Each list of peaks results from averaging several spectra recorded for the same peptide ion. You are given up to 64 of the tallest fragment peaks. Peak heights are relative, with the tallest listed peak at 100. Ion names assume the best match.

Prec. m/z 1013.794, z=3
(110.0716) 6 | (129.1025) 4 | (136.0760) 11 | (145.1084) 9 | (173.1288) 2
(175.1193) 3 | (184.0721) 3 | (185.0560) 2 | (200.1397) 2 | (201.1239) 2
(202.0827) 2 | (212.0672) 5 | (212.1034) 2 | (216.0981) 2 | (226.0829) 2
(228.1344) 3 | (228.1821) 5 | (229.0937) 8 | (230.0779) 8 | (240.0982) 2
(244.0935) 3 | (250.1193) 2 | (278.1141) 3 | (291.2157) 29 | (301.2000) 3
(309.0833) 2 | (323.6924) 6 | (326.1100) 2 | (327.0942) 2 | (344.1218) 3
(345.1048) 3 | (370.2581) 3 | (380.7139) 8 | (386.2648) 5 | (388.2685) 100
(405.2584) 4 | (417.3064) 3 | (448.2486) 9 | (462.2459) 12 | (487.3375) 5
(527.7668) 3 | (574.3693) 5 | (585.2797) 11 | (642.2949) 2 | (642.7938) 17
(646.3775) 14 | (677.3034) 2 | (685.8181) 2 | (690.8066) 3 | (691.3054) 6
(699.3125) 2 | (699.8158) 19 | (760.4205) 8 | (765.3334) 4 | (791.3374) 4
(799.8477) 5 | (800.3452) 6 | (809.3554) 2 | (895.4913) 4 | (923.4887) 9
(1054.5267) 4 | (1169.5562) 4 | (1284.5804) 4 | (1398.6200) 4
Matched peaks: y1 +K[iTRAQ4plex] = 291.2157, y2 +P = 388.2685, y3 +V = 487.3375, y4 +S = 574.3693, b1 +[iTRAQ4plex]-K[iTRAQ4plex] = 417.3064, b3 +ND = 646.3775, b3^2 = 323.6924, b4 +N = 760.4205, b4^2 = 380.7139, b5 +Y = 923.4887, b5^2 = 462.2459, b6 +M = 1054.5267, b6^2 = 527.7668, b7 +D = 1169.5562, b7^2 = 585.2797, b8 +D = 1284.5804, b8^2 = 642.7938, b9 +N = 1398.6200, b9^2 = 699.8158, b10^2 +M = 765.3334, y2-H2O = 370.2581, b9-H2O^2 = 690.8066, b9-NH3^2 = 691.3054, b11-H2O^2 = 799.8477, b11-NH3^2 = 800.3452, a5 = 895.4913, internal-SI-CO = 173.1288, internal-SI = 201.1239, internal-ND-CO = 202.0827, internal-ND = 230.0779, internal-NY-CO = 250.1193, internal-NY = 278.1141, internal-NDN = 344.1218, internal-DDN = 345.1048, immonium Y = 136.0760, cleaved tag = 145.1084
Best match: [iTRAQ4plex]-K[iTRAQ4plex]NDNYMDDNMSIDDNDNYSVPK[iTRAQ4plex]
Probability correct: 99%
Residues whose order the peaks leave open: N2-D3, S11-Y18

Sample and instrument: The sample material stems from Plasmodium falciparum. The spectra were recorded with HCD fragmentation.